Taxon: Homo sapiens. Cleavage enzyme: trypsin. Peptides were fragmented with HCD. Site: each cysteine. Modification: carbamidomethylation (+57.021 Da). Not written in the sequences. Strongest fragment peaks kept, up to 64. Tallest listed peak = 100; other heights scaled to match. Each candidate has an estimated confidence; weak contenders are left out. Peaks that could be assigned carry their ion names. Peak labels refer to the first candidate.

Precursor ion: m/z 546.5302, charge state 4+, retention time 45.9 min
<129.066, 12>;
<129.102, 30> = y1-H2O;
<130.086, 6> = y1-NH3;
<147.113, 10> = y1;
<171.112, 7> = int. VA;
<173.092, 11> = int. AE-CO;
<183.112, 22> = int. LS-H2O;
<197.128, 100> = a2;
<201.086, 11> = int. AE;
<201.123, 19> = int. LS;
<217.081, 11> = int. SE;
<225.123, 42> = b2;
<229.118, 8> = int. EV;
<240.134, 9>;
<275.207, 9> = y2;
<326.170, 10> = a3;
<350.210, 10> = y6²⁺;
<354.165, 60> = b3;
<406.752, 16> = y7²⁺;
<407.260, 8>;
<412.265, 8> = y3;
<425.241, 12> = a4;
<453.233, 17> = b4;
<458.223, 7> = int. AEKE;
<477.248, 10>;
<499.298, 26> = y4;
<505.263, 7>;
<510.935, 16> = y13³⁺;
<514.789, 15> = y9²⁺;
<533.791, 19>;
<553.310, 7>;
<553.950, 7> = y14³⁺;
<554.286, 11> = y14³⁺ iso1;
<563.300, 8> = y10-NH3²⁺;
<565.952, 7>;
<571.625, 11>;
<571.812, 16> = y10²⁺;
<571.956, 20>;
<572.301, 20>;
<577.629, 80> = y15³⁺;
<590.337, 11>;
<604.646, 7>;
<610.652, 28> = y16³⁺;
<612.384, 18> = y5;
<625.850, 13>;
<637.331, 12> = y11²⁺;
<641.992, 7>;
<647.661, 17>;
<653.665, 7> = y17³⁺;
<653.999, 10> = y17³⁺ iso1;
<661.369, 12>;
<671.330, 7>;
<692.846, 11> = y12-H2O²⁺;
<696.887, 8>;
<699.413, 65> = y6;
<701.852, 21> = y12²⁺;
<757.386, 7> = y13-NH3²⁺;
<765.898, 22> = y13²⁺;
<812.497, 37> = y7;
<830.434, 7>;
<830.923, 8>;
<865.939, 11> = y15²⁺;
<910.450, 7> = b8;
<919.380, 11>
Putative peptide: (pyro)-QIEVAEKEMNSELSLSHKK (secure, 99%)
Modifications: cyclisation to pyroglutamate on the N-terminus
Bonds covered: 16 of 18
Measured neutral mass: 2182.092 Da
Order not fixed by the main ion series: Q1-I2, S11-E12